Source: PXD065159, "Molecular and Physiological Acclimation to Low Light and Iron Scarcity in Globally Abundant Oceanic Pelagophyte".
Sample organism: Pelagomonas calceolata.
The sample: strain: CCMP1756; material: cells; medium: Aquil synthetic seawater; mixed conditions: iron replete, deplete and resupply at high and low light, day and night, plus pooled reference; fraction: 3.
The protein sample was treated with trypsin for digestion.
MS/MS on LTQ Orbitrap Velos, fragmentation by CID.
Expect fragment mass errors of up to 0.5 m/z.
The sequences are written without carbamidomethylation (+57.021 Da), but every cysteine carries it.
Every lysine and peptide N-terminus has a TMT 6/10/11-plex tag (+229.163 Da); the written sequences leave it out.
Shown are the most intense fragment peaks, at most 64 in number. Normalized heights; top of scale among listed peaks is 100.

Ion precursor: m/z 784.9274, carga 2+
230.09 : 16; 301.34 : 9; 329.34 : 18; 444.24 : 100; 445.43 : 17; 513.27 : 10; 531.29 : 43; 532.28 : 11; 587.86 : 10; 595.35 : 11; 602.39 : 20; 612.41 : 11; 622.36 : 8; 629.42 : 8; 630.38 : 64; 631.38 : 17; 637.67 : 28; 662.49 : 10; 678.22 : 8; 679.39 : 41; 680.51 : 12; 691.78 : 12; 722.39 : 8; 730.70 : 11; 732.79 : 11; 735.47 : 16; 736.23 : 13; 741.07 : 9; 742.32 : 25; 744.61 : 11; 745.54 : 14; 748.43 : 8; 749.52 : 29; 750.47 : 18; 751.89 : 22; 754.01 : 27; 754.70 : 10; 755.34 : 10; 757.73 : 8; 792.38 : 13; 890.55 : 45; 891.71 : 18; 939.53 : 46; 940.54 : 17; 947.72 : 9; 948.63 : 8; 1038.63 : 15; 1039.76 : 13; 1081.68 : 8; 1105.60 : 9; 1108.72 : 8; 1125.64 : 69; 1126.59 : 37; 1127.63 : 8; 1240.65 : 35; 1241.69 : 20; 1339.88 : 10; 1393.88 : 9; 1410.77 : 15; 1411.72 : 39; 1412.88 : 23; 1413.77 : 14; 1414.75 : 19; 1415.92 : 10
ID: VDSVFIGGTTSTR [99%]
Mods: only the fixed ones
Formula: C65[13C]4H114N17[15N]O23
Matched intensity: 59%
Bond coverage: 8 of 12
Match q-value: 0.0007
Neutral mass: 1567.840 Da
Order taken from the database: G8-T9, T10-R13
Matched peaks: y6 622.36; y7 679.39; y8 792.38; y9 939.53; y10 1038.63; y11 1125.64; y12 1240.65; b1 329.34; b2 444.24; b3 531.29; b4 630.38; b6 890.55; b9 1105.60; y11-NH3 1108.72; b3-H2O 513.27; b4-H2O 612.41; a1 301.34; a4 602.39; a5 749.52; b2 iso1 445.43; b3 iso1 532.28; b4 iso1 631.38; y7 iso1 680.51; b6 iso1 891.71; y9 iso1 940.54; y11 iso1 1126.59; y12 iso1 1241.69